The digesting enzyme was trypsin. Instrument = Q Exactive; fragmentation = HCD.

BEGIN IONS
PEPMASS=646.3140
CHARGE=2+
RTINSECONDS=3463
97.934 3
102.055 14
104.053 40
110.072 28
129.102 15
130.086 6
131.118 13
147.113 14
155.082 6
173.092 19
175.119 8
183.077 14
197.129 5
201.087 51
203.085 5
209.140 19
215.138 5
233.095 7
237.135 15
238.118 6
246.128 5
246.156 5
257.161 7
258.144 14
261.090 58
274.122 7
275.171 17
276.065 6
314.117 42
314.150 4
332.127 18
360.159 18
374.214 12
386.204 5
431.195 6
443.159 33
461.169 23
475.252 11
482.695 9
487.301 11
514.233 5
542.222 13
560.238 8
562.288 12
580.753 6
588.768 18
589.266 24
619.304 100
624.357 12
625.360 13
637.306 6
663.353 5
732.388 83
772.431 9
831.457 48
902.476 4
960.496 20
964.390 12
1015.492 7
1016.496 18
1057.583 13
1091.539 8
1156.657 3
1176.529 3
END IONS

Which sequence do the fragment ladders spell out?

The precursor ion (m/z 646.3140, charge 2+) has a neutral mass of 1290.613 Da.

In the y series, reading runs from the C-terminus and begins at water plus a proton (19.018):
y1 147.113: +128.095 = K
y2 275.171: +128.058 = Q
y4 475.252: +200.081 = a gap that could be A + E
y5 562.288: +87.036 = S
y6 619.304: +57.016 = G
y7 732.388: +113.084 = L/I
y8 831.457: +99.069 = V
y9 960.496: +129.039 = E
y10 1091.539: +131.043 = M
Subtract the last y ion from the whole peptide (MH+): 200.08 = a gap that could be A + E

We read the b series from the N-terminus, starting from a proton (1.007):
b2 201.087: +200.080 = a gap that could be A + E
b3 332.127: +131.040 = M
b4 461.169: +129.042 = E
b5 560.238: +99.069 = V

From these steps alone: (200.080 Da)MEVLGS(200.081 Da)QK. Each L may be isoleucine.

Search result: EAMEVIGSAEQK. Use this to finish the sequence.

EA weighs 200.080, for the gap of 200.080.
AE weighs 200.080, for the gap of 200.081.
Whole peptide: calculated 1290.613 Da, measured 1290.613.

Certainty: near certain
Assignments: 102.055 (a1); 104.053 (M immonium); 129.102 (y1-H2O); 130.086 (y1-NH3); 147.113 (y1); 173.092 (a2); 183.077 (b2-H2O); 201.087 (b2); 203.085 (int AM); 233.095 (int ME-CO); 257.161 (y2-H2O); 258.144 (y2-NH3); 261.090 (int ME); 275.171 (y2); 314.117 (b3-H2O); 332.127 (b3); 360.159 (int MEV); 386.204 (y3-H2O); 431.195 (int AMEV); 443.159 (b4-H2O); 461.169 (b4); 475.252 (y4); 542.222 (b5-H2O); 560.238 (b5); 562.288 (y5); 619.304 (y6); 637.306 (precursor-H2O²⁺); 732.388 (y7); 831.457 (y8); 960.496 (y9); 1091.539 (y10)
Probably mixed in: IC[Carbamidomethyl]DEFHIQAR, charge 2, m/z 644.81; its peaks: 175.119 (y1); 246.156 (y2); 274.122 (b2); 374.214 (y3); 487.301 (y4); 624.357 (y5); 1015.492 (y8)